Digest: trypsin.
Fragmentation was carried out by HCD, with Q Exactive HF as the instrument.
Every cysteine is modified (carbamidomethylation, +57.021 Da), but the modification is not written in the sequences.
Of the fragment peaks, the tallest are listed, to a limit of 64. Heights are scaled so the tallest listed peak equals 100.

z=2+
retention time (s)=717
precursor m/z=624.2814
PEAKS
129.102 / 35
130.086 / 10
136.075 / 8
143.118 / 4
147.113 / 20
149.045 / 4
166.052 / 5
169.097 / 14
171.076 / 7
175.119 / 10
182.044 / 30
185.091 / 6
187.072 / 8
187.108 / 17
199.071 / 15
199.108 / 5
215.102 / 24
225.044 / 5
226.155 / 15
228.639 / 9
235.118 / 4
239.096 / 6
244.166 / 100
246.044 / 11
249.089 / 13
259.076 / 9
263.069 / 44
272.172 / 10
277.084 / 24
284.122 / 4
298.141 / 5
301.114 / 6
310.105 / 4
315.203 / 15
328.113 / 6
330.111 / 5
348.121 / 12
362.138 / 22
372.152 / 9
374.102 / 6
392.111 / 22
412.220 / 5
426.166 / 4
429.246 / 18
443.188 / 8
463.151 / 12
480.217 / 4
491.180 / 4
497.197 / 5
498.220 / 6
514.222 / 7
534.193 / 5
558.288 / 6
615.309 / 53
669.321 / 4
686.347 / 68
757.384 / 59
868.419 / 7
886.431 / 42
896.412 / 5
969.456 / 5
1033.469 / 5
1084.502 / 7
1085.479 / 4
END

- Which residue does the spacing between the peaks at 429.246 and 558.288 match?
  Gap: 129.042 | Match: glutamate (E) | Residue mass: 129.043

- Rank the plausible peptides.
  * VDM[+15.9949]EAAGENAPK - 0.99

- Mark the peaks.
  - 147.113: y1
- 244.166: y2
- 315.203: y3
- 429.246: y4
- 558.288: y5
- 615.309: y6
- 686.347: y7
- 757.384: y8
- 886.431: y9
- 1033.469: y10
- 215.102: b2
- 362.138: b3
- 491.180: b4
- 129.102: y1-18
- 130.086: y1-17
- 226.155: y2-18
- 412.220: y4-17
- 669.321: y7-17
- 868.419: y9-18
- 298.141: b3-64
- 498.220: b5-64
- 187.108: a2
- 169.097: internal AP
- 187.072: internal GE
- 249.089: internal M[+15.9949]E-28
- 259.076: internal M[+15.9949]E-18
- 263.069: internal DM[+15.9949]
- 277.084: internal M[+15.9949]E
- 301.114: internal GEN
- 330.111: internal M[+15.9949]EA-18
- 348.121: internal M[+15.9949]EA
- 372.152: internal AGEN
- 374.102: internal DM[+15.9949]E-18
- 392.111: internal DM[+15.9949]E
- 463.151: internal DM[+15.9949]EA

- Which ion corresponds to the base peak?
  m/z 244.166: y2, the last 2 residues (PK), charge 1+.

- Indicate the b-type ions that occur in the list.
  b2, b3 and b4.